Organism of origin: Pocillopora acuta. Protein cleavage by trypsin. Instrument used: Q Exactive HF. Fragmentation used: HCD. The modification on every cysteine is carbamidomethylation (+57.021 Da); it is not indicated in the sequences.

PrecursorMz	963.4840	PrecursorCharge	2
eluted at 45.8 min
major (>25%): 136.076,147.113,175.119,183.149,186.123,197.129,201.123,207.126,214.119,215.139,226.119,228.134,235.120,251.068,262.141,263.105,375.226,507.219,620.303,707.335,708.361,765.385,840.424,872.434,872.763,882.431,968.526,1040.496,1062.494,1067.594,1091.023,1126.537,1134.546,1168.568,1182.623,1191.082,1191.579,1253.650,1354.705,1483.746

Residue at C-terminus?
Arginine, written R.

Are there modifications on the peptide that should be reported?
Modifications to report: none.

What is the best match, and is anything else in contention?
* NVTQETADVFLEYIQR, probability 99%

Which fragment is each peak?
136.076 is immonium Y, 175.119 is y1, 186.123 is a2, 214.119 is b2, 708.361 is y5, 968.526 is y7, 1067.594 is y8, 1182.623 is y9, 1253.650 is y10, 1354.705 is y11, 1483.746 is y12